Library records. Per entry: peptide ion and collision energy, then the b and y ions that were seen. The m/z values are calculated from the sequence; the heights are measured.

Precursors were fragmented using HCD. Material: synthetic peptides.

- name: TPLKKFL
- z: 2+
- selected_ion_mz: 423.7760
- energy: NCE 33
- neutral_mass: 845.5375
Peak m/z & INTENSITY & label \\
373.25 & 100 & y_6++ \\
535.36 & 30 & y_4 \\
648.44 & 24 & y_5 \\
407.27 & 20 & y_3 \\
132.10 & 17 & y_1 \\
199.11 & 11 & b_2 \\
745.50 & 10 & y_6 \\
279.17 & 9 & y_2 \\
312.19 & 5 & b_3 \\
358.23 & 5 & b_6++ \\
440.29 & 5 & b_4 \\
715.45 & 5 & b_6 \\
324.73 & 4 & y_5++ \\
568.38 & 4 & b_5 \\

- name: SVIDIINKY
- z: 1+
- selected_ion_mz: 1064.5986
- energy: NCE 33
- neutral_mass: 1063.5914
Peak m/z & INTENSITY & label \\
415.22 & 100 & b_4 \\
187.11 & 40 & b_2 \\
528.30 & 32 & b_5 \\
424.22 & 18 & y_3 \\
300.19 & 14 & b_3 \\
310.18 & 13 & y_2 \\
537.30 & 11 & y_4 \\
641.39 & 5 & b_6 \\
650.39 & 5 & y_5 \\
765.41 & 3 & y_6 \\
878.50 & 2 & y_7 \\

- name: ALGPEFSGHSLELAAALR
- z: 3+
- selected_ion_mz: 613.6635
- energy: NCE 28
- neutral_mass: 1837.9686
Peak m/z & INTENSITY & label \\
827.93 & 100 & y_16++ \\
686.37 & 25 & y_13++ \\
185.13 & 21 & b_2 \\
501.31 & 21 & y_5 \\
799.42 & 20 & y_15++ \\
430.28 & 17 & y_4 \\
612.84 & 13 & y_12++ \\
750.89 & 13 & y_14++ \\
614.40 & 12 & y_6 \\
743.44 & 11 & y_7 \\
943.56 & 8 & y_9 \\
242.15 & 7 & b_3 \\
359.24 & 6 & y_3 \\
856.53 & 5 & y_8 \\
175.12 & 3 & y_1 \\
540.81 & 3 & y_10++ \\
569.32 & 3 & y_11++ \\
288.20 & 2 & y_2 \\
307.70 & 2 & y_6++ \\
884.47 & 2 & y_17++ \\
1080.62 & 2 & y_10 \\
1137.64 & 2 & y_11 \\
1224.67 & 2 & y_12 \\

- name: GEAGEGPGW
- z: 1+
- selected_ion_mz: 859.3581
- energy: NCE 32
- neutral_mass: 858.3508
Peak m/z & INTENSITY & label \\
359.17 & 100 & y_3 \\
416.19 & 61 & y_4 \\
262.12 & 13 & y_2 \\
205.10 & 11 & y_1 \\
602.26 & 10 & y_6 \\
655.27 & 9 & b_8 \\
673.29 & 9 & y_7 \\
187.07 & 8 & b_2 \\
258.11 & 8 & b_3 \\

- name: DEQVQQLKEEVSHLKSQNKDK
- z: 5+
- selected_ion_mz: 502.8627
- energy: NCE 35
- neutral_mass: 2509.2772
Peak m/z & INTENSITY & label \\
147.11 & 100 & y_1 \\
245.08 & 60 & b_2 \\
632.34 & 40 & y_5 \\
592.82 & 26 & y_10++ \\
262.14 & 24 & y_2 \\
771.40 & 23 & y_13++ \\
549.31 & 22 & y_9++ \\
719.37 & 21 & y_6 \\
480.78 & 20 & y_8++ \\
373.14 & 17 & b_3 \\
557.30 & 16 & y_14+++ \\
847.46 & 14 & y_7 \\
424.24 & 12 & y_7++ \\
642.36 & 12 & y_11++ \\
680.37 & 12 & y_17+++ \\
835.45 & 10 & y_14++ \\
366.54 & 9 & y_9+++ \\
504.28 & 8 & y_4 \\
637.68 & 8 & y_16+++ \\
706.88 & 8 & y_12++ \\
485.25 & 7 & b_8++ \\
595.00 & 7 & y_15+++ \\
390.23 & 6 & y_3 \\
395.55 & 6 & y_10+++ \\
713.39 & 6 & y_18+++ \\
360.19 & 4 & y_6++ \\
428.57 & 4 & y_11+++ \\
514.60 & 4 & y_13+++ \\
960.55 & 4 & y_8 \\
472.20 & 2 & b_4 \\

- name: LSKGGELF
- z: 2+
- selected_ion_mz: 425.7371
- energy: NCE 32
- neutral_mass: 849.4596
Peak m/z & INTENSITY & label \\
166.09 & 100 & y_1 \\
572.30 & 50 & b_6 \\
737.38 & 26 & y_7 \\
650.35 & 11 & y_6 \\
685.39 & 10 & b_7 \\
279.17 & 8 & y_2 \\
201.12 & 4 & b_2 \\
443.26 & 3 & b_5 \\
386.24 & 2 & b_4 \\

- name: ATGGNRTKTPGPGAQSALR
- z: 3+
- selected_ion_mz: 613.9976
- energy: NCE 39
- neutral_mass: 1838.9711
Peak m/z & INTENSITY & label \\
702.39 & 100 & y_7 \\
856.46 & 99 & y_9 \\
400.22 & 93 & y_8++ \\
799.44 & 80 & y_8 \\
953.52 & 69 & y_10 \\
175.12 & 47 & y_1 \\
834.45 & 42 & y_17++ \\
446.27 & 40 & y_4 \\
574.33 & 40 & y_5 \\
786.42 & 37 & b_8 \\
645.37 & 36 & y_6 \\
477.26 & 30 & y_10++ \\
444.24 & 22 & b_9++ \\
173.09 & 21 & b_2 \\
887.47 & 17 & b_9 \\
428.74 & 16 & y_9++ \\
359.24 & 11 & y_3 \\
1041.54 & 10 & b_11 \\
884.97 & 9 & y_18++ \\
288.20 & 7 & y_2 \\
658.33 & 7 & b_7 \\
1054.56 & 6 & y_11 \\
287.14 & 5 & b_4 \\
805.94 & 4 & y_16++ \\
492.76 & 2 & b_10++ \\
521.28 & 2 & b_11++ \\
527.79 & 2 & y_11++ \\
598.31 & 2 & b_13++ \\
642.36 & 2 & y_13++ \\
720.41 & 2 & y_14++ \\
777.43 & 2 & y_15++ \\
1182.66 & 2 & y_12 \\
393.71 & 1 & b_8++ \\
401.18 & 1 & b_5 \\
1283.71 & 1 & y_13 \\

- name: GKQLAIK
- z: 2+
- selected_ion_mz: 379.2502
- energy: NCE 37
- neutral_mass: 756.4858
Peak m/z & INTENSITY & label \\
147.11 & 100 & y_1 \\
260.20 & 33 & y_2 \\
331.23 & 27 & y_3 \\
186.12 & 25 & b_2 \\
314.18 & 19 & b_3 \\
444.32 & 8 & y_4 \\
427.27 & 7 & b_4 \\
498.30 & 5 & b_5 \\
572.38 & 5 & y_5 \\

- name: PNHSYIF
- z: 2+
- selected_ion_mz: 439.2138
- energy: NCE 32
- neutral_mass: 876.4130
Peak m/z & INTENSITY & label \\
166.09 & 100 & y_1 \\
599.26 & 65 & b_5 \\
436.19 & 47 & b_4 \\
349.16 & 26 & b_3 \\
279.17 & 15 & y_2 \\
212.10 & 9 & b_2 \\
712.34 & 9 & b_6 \\
300.13 & 4 & b_5++ \\
218.60 & 3 & b_4++ \\

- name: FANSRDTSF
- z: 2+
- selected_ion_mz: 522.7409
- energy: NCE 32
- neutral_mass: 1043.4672
Peak m/z & INTENSITY & label \\
826.37 & 100 & y_7 \\
897.41 & 55 & y_8 \\
166.09 & 50 & y_1 \\
219.11 & 29 & b_2 \\
879.40 & 23 & b_8 \\
712.33 & 20 & y_6 \\
253.12 & 16 & y_2 \\
792.36 & 11 & b_7 \\
691.32 & 6 & b_6 \\
576.29 & 3 & b_5 \\
625.29 & 3 & y_5 \\

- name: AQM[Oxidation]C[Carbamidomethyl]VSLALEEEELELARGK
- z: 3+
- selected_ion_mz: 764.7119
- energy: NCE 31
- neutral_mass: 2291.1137
Peak m/z & INTENSITY & label \\
200.10 & 100 & b_2 \\
843.95 & 80 & y_15++ \\
673.40 & 62 & y_6 \\
786.48 & 49 & y_7 \\
544.36 & 47 & y_5 \\
1173.61 & 40 & y_10 \\
973.50 & 39 & y_17++ \\
915.53 & 38 & y_8 \\
431.27 & 37 & y_4 \\
743.89 & 35 & y_13++ \\
1047.02 & 35 & y_18++ \\
1302.65 & 35 & y_11 \\
1044.57 & 34 & y_9 \\
347.14 & 32 & b_3 \\
893.48 & 31 & y_16++ \\
708.37 & 22 & y_12++ \\
800.43 & 21 & y_14++ \\
1415.74 & 21 & y_12 \\
360.24 & 20 & y_3 \\
1486.77 & 18 & y_13 \\
651.83 & 14 & y_11++ \\
587.31 & 13 & y_10++ \\
204.13 & 10 & y_2 \\
877.39 & 10 & b_8 \\
606.24 & 9 & b_5 \\
507.17 & 8 & b_4 \\
806.35 & 8 & b_7 \\
1686.89 & 8 & y_15 \\
522.79 & 7 & y_9++ \\
393.75 & 6 & y_7++ \\
147.11 & 5 & y_1 \\
458.27 & 5 & y_8++ \\
693.27 & 4 & b_6 \\
990.47 & 4 & b_9 \\
1599.86 & 3 & y_14 \\